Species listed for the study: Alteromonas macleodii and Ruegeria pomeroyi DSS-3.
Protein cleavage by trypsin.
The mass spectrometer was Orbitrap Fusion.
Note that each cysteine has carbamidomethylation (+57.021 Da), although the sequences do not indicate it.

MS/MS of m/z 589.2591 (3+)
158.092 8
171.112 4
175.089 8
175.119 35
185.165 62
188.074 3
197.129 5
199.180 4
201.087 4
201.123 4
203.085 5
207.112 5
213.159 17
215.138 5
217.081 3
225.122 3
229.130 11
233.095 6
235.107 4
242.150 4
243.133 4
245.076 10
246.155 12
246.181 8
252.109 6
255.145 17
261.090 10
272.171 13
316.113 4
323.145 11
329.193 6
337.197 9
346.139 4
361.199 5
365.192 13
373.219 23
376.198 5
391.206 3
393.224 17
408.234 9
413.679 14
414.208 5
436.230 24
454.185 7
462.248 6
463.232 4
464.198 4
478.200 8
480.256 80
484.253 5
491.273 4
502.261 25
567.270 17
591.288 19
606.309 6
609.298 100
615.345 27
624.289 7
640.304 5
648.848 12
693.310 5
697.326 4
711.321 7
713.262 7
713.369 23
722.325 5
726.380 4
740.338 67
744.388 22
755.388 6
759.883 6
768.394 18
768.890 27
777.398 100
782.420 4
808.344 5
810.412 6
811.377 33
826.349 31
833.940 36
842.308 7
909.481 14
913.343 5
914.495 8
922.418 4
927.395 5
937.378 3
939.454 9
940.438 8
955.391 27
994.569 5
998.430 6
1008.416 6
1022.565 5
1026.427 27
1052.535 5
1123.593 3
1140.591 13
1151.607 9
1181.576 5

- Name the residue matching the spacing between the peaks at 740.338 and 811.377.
  The match is alanine (A): gap 71.039, residue mass 71.037.

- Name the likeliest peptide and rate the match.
  LGGHAMGSDEAMESFAR (confidence 99%)

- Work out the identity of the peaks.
  158.09 [y1-NH3], 171.11 [b2], 175.09 [AM-CO internal], 175.12 [y1], 201.09 [EA internal], 203.09 [AM internal], 207.11 [SF-CO internal], 217.08 [ES internal], 229.13 [y2-NH3], 233.10 [ME-CO internal], 235.11 [SF internal], 245.08 [DE internal], 246.16 [y2], 252.11 [GGH internal], 261.09 [ME internal], 316.11 [DEA internal], 323.15 [GGHA internal], 337.20 [a4], 365.19 [b4], 376.20 [y3-NH3], 393.22 [y3], 408.23 [a5], 413.68 [b9++], 436.23 [b5], 462.25 [y4-H2O], 463.23 [y4-NH3], 478.20 [b10++], 480.26 [y4], 567.27 [b6], 591.29 [y5-H2O], 609.30 [y5], 624.29 [b7], 693.31 [b8-H2O], 711.32 [b8], 722.33 [y6-H2O], 740.34 [y6], 808.34 [b9-H2O], 811.38 [y7], 826.35 [b9], 927.40 [a10], 937.38 [b10-H2O], 955.39 [b10], 998.43 [a11], 1008.42 [b11-H2O], 1026.43 [b11]
Probable second peptide in the scan: VLQERPEGIEIETPR [z=3] - 213.16 [b2], 272.17 [y2], 373.22 [y3], 502.26 [y4], 615.35 [y5], 744.39 [y6], 909.48 [b8], 914.50 [y8], 1022.57 [b9], 1140.59 [y10], 1151.61 [b10]